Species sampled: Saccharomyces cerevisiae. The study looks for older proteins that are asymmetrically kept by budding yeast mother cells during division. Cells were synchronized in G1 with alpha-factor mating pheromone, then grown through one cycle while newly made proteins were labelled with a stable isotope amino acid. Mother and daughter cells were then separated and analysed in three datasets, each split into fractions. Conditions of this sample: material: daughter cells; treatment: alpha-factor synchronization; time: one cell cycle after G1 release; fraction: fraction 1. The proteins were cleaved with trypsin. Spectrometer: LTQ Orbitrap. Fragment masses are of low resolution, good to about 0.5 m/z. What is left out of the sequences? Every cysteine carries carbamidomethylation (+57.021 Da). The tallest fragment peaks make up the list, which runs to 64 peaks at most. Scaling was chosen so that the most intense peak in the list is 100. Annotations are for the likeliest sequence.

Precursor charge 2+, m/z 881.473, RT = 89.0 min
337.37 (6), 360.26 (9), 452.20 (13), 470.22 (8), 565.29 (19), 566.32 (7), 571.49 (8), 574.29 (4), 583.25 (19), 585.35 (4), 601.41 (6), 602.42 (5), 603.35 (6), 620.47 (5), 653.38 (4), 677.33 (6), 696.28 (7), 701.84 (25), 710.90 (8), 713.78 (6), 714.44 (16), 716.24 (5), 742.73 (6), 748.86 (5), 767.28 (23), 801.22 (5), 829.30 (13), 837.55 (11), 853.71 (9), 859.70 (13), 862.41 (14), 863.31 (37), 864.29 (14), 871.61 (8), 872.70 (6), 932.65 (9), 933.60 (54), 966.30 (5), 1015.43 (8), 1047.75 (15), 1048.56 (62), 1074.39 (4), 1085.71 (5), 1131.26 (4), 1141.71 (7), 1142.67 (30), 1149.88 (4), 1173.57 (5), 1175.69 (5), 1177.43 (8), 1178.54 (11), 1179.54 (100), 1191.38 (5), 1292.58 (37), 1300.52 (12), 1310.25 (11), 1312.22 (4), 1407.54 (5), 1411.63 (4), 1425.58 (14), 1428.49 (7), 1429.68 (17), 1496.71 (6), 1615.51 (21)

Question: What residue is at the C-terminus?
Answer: Lysine [K].

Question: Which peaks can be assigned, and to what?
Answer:
m/z 337.37: y3
m/z 933.60: y8
m/z 1048.56: y9
m/z 1179.54: y10
m/z 1292.58: y11
m/z 710.90: y12 2+
m/z 767.28: y13 2+
m/z 470.22: b4
m/z 583.25: b5
m/z 714.44: b6
m/z 829.30: b7
m/z 1425.58: b12
m/z 1496.71: b13
m/z 701.84: y12-H2O 2+
m/z 452.20: b4-H2O
m/z 565.29: b5-H2O
m/z 696.28: b6-H2O
m/z 1407.54: b12-H2O

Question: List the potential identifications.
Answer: EVIQIMDPEQEIALK(+6.02)
ID confidence: 0.99

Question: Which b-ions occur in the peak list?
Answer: b4, b5, b6, b7, b12 and b13.

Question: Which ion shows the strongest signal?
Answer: Peak at m/z 1179.54, assigned y10: the last 10 residues (MDPEQEIALK), charge 1+.

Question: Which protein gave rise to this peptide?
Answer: NifU-like protein, mitochondrial (NFU1, P32860), residues 223 to 237.

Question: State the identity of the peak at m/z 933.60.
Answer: That peak, m/z 933.60, is y8: the last 8 residues (PEQEIALK), charge 1+.